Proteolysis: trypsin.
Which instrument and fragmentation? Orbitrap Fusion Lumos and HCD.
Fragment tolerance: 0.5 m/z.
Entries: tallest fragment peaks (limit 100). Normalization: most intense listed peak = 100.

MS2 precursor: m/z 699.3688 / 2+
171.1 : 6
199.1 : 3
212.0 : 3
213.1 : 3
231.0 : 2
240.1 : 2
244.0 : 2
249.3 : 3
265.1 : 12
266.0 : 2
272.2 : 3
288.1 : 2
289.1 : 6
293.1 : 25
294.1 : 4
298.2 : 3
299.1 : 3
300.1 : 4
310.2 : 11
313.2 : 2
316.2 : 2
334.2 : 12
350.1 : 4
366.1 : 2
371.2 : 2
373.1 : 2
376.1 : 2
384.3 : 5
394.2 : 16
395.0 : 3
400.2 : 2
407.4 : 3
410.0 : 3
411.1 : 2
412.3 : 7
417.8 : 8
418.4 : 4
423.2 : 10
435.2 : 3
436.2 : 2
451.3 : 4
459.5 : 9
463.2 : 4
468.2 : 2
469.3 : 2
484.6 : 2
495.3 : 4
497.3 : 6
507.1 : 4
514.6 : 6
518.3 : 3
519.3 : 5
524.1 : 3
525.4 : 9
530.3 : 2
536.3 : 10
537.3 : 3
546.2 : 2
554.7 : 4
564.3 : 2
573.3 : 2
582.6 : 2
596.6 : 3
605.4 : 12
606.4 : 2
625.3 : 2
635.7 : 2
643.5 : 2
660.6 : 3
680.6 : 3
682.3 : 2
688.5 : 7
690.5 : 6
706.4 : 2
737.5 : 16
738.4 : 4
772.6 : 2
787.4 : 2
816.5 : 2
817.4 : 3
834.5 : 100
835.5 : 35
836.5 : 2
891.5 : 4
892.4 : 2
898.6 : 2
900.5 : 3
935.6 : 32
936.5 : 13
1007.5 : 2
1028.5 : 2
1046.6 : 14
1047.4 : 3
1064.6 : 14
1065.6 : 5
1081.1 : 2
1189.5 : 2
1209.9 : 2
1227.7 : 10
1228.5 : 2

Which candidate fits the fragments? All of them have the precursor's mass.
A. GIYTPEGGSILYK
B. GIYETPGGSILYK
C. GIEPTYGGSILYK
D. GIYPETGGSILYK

Answer: B
Ion types: b and y; matched: 10 for A, 15 for B, 9 for C and 10 for D.

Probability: 99%
Annotation: b2 171.1, y2-NH3 293.1, y2 310.2, b3-H2O 316.2, b3 334.2, y8^2 417.8, y3 423.2, a4 435.2, y9-H2O^2 459.5, b4 463.2, y4 or a5 536.3, b5 564.3, y5-H2O or y11-H2O^2 605.4, y7 737.5, y7 iso1 738.4, y8-H2O 816.5, y8 834.5, y8 iso1 835.5, y9 935.6, y9 iso1 936.5, y10-H2O 1046.6, y10-H2O iso1 1047.4, y10 1064.6, y10 iso1 1065.6, y11 1227.7